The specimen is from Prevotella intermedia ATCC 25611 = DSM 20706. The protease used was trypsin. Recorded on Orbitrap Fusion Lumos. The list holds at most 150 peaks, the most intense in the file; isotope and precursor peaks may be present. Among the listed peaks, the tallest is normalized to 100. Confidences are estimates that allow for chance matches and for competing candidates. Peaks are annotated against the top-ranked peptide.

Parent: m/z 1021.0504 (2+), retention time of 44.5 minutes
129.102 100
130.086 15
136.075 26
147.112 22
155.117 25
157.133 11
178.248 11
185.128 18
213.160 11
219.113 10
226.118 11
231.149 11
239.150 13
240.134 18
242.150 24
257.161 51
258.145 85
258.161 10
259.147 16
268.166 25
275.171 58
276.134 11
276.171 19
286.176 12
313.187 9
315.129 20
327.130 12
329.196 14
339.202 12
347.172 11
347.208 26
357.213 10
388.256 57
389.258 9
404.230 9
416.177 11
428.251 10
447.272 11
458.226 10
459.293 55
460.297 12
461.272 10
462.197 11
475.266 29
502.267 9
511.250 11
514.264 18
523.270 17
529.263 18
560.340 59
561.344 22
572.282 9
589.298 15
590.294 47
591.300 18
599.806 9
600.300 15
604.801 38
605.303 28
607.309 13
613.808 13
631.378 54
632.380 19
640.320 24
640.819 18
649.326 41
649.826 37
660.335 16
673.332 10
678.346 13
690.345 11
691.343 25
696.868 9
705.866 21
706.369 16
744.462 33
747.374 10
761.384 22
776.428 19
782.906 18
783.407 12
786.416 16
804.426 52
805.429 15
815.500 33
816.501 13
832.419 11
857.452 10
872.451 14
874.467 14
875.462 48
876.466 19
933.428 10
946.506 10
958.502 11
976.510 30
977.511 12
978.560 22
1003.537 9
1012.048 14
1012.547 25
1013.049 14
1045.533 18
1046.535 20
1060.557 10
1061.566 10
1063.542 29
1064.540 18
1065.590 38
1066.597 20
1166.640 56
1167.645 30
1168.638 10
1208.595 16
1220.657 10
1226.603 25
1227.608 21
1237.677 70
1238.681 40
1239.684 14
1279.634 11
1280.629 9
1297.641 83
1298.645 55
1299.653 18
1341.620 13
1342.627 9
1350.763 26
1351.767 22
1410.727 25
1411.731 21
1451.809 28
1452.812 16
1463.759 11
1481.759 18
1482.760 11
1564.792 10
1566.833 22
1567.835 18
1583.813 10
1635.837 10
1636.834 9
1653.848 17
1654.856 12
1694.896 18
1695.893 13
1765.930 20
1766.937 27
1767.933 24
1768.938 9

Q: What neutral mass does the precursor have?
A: The neutral mass is 2040.086 Da, from (m/z − 1.00728) × 2.

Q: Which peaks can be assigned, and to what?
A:
m/z 147.112: y(1)
m/z 275.171: y(2)
m/z 388.256: y(3)
m/z 459.293: y(4)
m/z 560.340: y(5)
m/z 631.378: y(6)
m/z 744.462: y(7)
m/z 815.500: y(8)
m/z 978.560: y(9)
m/z 1065.590: y(10)
m/z 1166.640: y(11)
m/z 1237.677: y(12)
m/z 1350.763: y(13)
m/z 1451.809: y(14)
m/z 1566.833: y(15)
m/z 1694.896: y(17)
m/z 1765.930: y(18)
m/z 276.171: b(2)
m/z 347.208: b(3)
m/z 404.230: b(4)
m/z 475.266: b(5)
m/z 590.294: b(6)
m/z 691.343: b(7)
m/z 804.426: b(8)
m/z 875.462: b(9)
m/z 976.510: b(10)
m/z 1063.542: b(11)
m/z 1226.603: b(12)
m/z 613.808: b(12)++
m/z 1297.641: b(13)
m/z 649.326: b(13)++
m/z 1410.727: b(14)
m/z 705.866: b(14)++
m/z 1481.759: b(15)
m/z 1653.848: b(17)
m/z 1766.937: b(18)
m/z 129.102: y(1)-H2O
m/z 130.086: y(1)-NH3
m/z 257.161: y(2)-H2O
m/z 258.145: y(2)-NH3
m/z 1220.657: y(12)-NH3
m/z 874.467: y(18)-H2O++
m/z 258.161: b(2)-H2O
m/z 329.196: b(3)-H2O
m/z 572.282: b(6)-H2O
m/z 673.332: b(7)-H2O
m/z 786.416: b(8)-H2O
m/z 857.452: b(9)-H2O
m/z 958.502: b(10)-H2O
m/z 1045.533: b(11)-H2O
m/z 523.270: b(11)-H2O++
m/z 1208.595: b(12)-H2O
m/z 604.801: b(12)-H2O++
m/z 1279.634: b(13)-H2O
m/z 640.320: b(13)-H2O++
m/z 696.868: b(14)-H2O++
m/z 1463.759: b(15)-H2O
m/z 1564.792: b(16)-H2O
m/z 782.906: b(16)-H2O++
m/z 1635.837: b(17)-H2O
m/z 447.272: a(5)
m/z 776.428: a(8)
m/z 1012.048: p-H2O++
m/z 1012.547: p-NH3++
m/z 157.133: internal LA-CO
m/z 185.128: internal LA
m/z 219.113: internal FA
m/z 242.150: internal IQ
m/z 268.166: internal TLA-H2O
m/z 276.134: internal FAG
m/z 286.176: internal TLA
m/z 313.187: internal AIQ
m/z 315.129: internal AGAD
m/z 347.172: internal FAGA
m/z 357.213: internal ALAT
m/z 136.075: immonium Y
m/z 259.147: y(2)-NH3 isotope
m/z 389.258: y(3) isotope
m/z 460.297: y(4) isotope
m/z 561.344: y(5) isotope
m/z 591.300: b(6) isotope
m/z 605.303: b(12)-H2O++ isotope
m/z 632.380: y(6) isotope
m/z 640.819: b(13)-H2O++ isotope
m/z 649.826: b(13)++ isotope
m/z 706.369: b(14)++ isotope
m/z 783.407: b(16)-H2O++ isotope
m/z 805.429: b(8) isotope
m/z 816.501: y(8) isotope
m/z 876.466: b(9) isotope
m/z 977.511: b(10) isotope
m/z 1013.049: p-NH3++ isotope
m/z 1046.535: b(11)-H2O isotope
m/z 1064.540: b(11) isotope
m/z 1066.597: y(10) isotope
m/z 1167.645: y(11) isotope
m/z 1227.608: b(12) isotope
m/z 1238.681: y(12) isotope
m/z 1239.684: y(12) 2nd isotope
m/z 1280.629: b(13)-H2O isotope
m/z 1298.645: b(13) isotope
m/z 1299.653: b(13) 2nd isotope
m/z 1351.767: y(13) isotope
m/z 1411.731: b(14) isotope
m/z 1452.812: y(14) isotope
m/z 1482.760: b(15) isotope
m/z 1567.835: y(15) isotope
m/z 1636.834: b(17)-H2O isotope
m/z 1654.856: b(17) isotope
m/z 1695.893: y(17) isotope
m/z 1767.933: b(18) isotope
m/z 1768.938: b(18) 2nd isotope

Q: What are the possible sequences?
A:
  KFAGADTLATSYALATAIQK - firm, 99%

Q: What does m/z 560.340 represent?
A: m/z 560.340 is due to y(5), that is, the last 5 residues (TAIQK), charge 1+.

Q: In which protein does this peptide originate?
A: Protein FixA (CUC04_00650, A0A2G9IE70), residues 93 to 112 (shared; other genes: 4).

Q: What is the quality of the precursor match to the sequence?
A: -1.4 ppm, based on a calculated m/z of 1021.0519.

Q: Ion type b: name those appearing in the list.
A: b2, b3, b4, b5, b6, b7, b8, b9, b10, b11, b12, b13, b14, b15, b17 and b18.